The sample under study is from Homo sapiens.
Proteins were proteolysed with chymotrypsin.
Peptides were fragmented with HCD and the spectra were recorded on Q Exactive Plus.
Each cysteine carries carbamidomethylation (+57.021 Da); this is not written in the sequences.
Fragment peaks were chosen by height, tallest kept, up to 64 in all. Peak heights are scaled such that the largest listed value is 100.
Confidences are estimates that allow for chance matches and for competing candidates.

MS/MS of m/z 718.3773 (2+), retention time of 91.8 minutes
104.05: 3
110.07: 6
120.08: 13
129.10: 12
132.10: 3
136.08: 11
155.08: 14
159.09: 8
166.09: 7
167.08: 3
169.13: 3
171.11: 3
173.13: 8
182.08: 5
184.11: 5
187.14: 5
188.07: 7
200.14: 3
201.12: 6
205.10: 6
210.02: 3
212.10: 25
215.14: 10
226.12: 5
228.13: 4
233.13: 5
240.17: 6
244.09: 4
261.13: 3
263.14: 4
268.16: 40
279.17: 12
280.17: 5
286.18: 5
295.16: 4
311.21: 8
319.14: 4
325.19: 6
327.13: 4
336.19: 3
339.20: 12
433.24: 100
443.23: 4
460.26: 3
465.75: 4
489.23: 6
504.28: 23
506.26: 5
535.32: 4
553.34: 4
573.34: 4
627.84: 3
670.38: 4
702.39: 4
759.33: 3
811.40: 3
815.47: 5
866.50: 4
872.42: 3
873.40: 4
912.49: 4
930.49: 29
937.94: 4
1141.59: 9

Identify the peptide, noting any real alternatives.
M(ox)IKALELDPNLY
Match confidence: firm, 99%
Competing matches: none found

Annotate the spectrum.
M immonium at 104.05; Y immonium at 136.08; y1 at 182.08; a2 at 233.13; b2 at 261.13; y2 at 295.16; int PNL at 325.19; int DPN at 327.13; b4-NH3 at 443.23; b4 at 460.26; b8(2+) at 465.75; y4-NH3 at 489.23; y4 at 506.26; b5 at 573.34; b11(2+) at 627.84; b6 at 702.39; b7 at 815.47; b8-CH4SO at 866.50; b8-H2O at 912.49; b8 at 930.49; b10 at 1141.59

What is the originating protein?
Myosin-11 (MYH11, P35749), residues 750 to 761.

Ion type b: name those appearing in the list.
b2, b4, b5, b6, b7, b8, b10 and b11.